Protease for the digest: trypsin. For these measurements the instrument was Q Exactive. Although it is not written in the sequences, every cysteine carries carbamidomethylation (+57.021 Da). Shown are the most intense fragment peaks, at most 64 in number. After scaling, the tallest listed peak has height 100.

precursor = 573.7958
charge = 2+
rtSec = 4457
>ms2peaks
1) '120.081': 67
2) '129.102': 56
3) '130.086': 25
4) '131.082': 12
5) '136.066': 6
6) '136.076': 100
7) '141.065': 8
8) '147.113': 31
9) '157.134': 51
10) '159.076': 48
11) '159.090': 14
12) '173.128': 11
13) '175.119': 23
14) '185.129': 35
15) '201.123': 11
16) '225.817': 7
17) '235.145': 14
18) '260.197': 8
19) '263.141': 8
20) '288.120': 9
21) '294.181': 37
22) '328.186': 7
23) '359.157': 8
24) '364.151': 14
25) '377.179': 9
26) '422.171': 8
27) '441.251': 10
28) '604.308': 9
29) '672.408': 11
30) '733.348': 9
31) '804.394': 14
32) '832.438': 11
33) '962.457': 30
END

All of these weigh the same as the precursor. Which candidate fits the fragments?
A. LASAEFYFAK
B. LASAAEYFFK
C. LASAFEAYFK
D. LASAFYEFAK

Option: B; peptide: LASAAEYFFK. For the b and y ions, the match counts are 4 for A, 8 for B, 5 for C and 4 for D.

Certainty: 99%
Peak labels: 120.081 is imm F, 129.102 is y1-18, 130.086 is y1-17, 131.082 is int(AS-28), 136.076 is imm Y, 141.065 is int(AS-18), 147.113 is y1, 157.134 is a2, 159.076 is int(AS), 185.129 is b2, 294.181 is y2, 359.157 is int(SAAE), 364.151 is int(AEY), 441.251 is y3, 604.308 is y4, 733.348 is y5, 804.394 is y6, 962.457 is y8